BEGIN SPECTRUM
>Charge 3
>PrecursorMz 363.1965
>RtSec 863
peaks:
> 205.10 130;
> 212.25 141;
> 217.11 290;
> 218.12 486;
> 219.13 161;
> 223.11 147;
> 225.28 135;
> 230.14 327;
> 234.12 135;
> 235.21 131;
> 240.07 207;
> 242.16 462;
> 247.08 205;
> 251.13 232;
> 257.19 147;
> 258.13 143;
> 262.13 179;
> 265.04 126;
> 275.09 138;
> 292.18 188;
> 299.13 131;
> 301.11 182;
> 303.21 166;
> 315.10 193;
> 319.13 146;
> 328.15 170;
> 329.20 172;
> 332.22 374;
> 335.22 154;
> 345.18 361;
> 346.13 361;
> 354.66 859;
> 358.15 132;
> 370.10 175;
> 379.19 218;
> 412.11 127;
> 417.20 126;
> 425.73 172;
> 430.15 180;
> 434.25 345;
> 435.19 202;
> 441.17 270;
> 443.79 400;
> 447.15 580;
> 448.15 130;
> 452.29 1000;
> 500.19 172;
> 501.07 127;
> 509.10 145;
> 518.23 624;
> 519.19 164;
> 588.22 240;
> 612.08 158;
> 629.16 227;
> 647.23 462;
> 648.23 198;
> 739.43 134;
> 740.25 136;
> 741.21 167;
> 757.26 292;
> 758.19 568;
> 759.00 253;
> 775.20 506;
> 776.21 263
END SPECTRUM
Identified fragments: y8^2+ 452.29 | y5 518.23 | y4 447.15 | y7 775.20 | y2 218.12 | y6 647.23 | y3 332.22 | b4 441.17 | y7 iso1 776.21 | y6 iso1 648.23 | y3-17 or y6-18^2+ 315.10 | y4-17 430.15 | y5 iso1 519.19 | y4 iso1 448.15
Rank 1: ALKQEADNAK
Conf.: near certain, 99%
Molecular formula: C45H78N14O17 | Monoisotopic mass: 1086.5669 Da | Matched intensity: 33% | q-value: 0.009 | Protein: Fructosamine deglycase FrlB (frlB, O32157) | Position in protein: 174-183 | Taxon: Bacillus subtilis | Precursor neutral mass: 1086.568 Da

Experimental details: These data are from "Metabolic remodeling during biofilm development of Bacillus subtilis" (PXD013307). Taxon: Bacillus subtilis subsp. subtilis NCIB 3610 = ATCC 6051 = DSM 10. Sample conditions: strain: NCIB 3610; material: pellicle biofilm cells; time: 32 h. Protein cleavage by trypsin. MS/MS fragmentation: HCD. MS2 resolution: low (0.5 m/z tolerance).